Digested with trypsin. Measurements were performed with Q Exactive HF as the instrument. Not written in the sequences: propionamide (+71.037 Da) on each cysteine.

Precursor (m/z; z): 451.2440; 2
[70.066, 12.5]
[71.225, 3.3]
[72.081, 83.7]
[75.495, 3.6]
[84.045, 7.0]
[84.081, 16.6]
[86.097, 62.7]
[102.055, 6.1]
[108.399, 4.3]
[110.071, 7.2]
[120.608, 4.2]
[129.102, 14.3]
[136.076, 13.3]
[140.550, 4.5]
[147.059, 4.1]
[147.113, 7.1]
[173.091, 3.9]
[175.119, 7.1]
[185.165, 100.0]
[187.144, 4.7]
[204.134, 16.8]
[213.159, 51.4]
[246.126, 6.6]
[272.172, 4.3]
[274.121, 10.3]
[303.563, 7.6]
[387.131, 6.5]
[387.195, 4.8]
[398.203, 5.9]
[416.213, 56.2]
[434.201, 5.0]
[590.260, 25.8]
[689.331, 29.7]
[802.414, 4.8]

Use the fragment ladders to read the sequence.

For the precursor at m/z 451.2440 in charge state 2+, the neutral mass is 900.473 Da.

y series (read from the C-terminus; start 19.018, water plus a proton):
y1 147.113: +128.095 = K
y2 204.134: +57.021 = G
y4 416.213: +212.079 = a gap that fits D + P (order open)
y5 590.260: +174.047 = C(+71.04)
y6 689.331: +99.071 = V
y7 802.414: +113.083 = L/I
Mass difference, last y ion to MH+: 99.07 = V

Together the steps give VLVC<212.079>GK, with each open stretch written as its mass. Any L could be I.

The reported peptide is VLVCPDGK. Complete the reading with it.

212.079 Da is PD, whose residues add up to 212.080.
Calculated mass 900.474 Da; observed 900.473 Da.

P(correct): 0.99
Explained peaks:
imm P	70.066
imm V	72.081
imm K-NH3	84.081
imm L/I	86.097
y1-H2O	129.102
y1	147.113
a2	185.165
y2	204.134
b2	213.159
internal VC-CO	246.126
internal VC	274.121
internal CPD	387.131
y4-H2O	398.203
y4	416.213
y5	590.260
y6	689.331
y7	802.414